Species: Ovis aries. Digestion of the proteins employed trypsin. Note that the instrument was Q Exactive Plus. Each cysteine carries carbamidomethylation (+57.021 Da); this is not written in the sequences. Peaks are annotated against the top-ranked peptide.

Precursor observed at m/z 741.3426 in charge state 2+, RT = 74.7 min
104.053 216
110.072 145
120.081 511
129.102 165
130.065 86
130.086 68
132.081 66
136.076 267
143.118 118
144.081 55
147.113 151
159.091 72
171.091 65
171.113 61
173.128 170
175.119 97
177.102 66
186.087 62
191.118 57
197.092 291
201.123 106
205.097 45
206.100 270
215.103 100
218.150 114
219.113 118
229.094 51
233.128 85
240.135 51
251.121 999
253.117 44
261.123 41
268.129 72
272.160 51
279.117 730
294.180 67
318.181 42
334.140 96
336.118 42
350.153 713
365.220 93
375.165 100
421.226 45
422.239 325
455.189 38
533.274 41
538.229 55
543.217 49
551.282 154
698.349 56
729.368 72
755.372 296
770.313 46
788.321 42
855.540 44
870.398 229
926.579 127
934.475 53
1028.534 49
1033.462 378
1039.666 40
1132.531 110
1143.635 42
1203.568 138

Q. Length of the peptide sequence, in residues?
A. 13 residues long.

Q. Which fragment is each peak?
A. 147.11 -> y(1); 218.15 -> y(2); 365.22 -> y(3); 422.24 -> y(4); 551.28 -> y(5); 698.35 -> y(6); 755.37 -> y(7); 870.40 -> y(8); 1033.46 -> y(9); 1132.53 -> y(10); 1203.57 -> y(11); 279.12 -> b(2); 350.15 -> b(3); 129.10 -> y(1)-H2O; 130.09 -> y(1)-NH3; 201.12 -> y(2)-NH3; 533.27 -> y(5)-H2O; 251.12 -> a(2); 143.12 -> int. AV-CO; 171.11 -> int. AV; 177.10 -> int. GF-CO; 191.12 -> int. FA-CO; 205.10 -> int. GF; 219.11 -> int. FA; 318.18 -> int. FAV; 334.14 -> int. GFE; 336.12 -> int. YDG; 104.05 -> immonium M; 120.08 -> immonium F; 136.08 -> immonium Y

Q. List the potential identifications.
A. MFAVYDGFEGFAK
Posterior probability: 0.99
Competing matches: none found